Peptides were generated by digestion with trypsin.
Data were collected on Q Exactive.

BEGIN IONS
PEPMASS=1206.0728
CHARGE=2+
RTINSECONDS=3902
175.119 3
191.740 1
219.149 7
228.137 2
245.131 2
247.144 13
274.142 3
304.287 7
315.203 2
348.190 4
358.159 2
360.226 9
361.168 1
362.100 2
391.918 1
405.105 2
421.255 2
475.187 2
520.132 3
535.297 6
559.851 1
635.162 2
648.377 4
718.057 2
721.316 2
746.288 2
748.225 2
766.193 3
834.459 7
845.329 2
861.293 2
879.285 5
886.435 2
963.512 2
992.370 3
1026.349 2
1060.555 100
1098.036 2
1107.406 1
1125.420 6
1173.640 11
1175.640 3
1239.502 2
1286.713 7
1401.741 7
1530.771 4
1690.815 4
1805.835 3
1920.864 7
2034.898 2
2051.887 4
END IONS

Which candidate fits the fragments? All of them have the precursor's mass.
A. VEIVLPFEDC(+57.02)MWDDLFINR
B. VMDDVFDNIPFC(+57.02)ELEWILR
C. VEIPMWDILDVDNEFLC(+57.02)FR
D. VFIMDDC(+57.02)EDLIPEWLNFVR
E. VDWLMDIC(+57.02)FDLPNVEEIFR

Answer: D
b and y ions matched to peaks: 1 for A, 1 for B, 1 for C, 19 for D and 1 for E.

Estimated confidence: near certain
Ions assigned: {"175.119": "y1", "421.255": "y3", "535.297": "y4", "648.377": "y5", "834.459": "y6", "963.512": "y7", "1060.555": "y8", "1173.640": "y9", "1286.713": "y10", "1401.741": "y11", "1530.771": "y12", "1690.815": "y13", "1805.835": "y14", "1920.864": "y15", "2051.887": "y16", "247.144": "b2", "360.226": "b3", "721.316": "b6", "1125.420": "b9", "2034.898": "y16-NH3", "992.370": "b8-H2O", "1107.406": "b9-H2O", "219.149": "a2", "245.131": "internal-IM", "358.159": "internal-EDL", "362.100": "internal-MDD", "405.105": "internal-DC(+57.02)E", "520.132": "internal-DDC(+57.02)E"}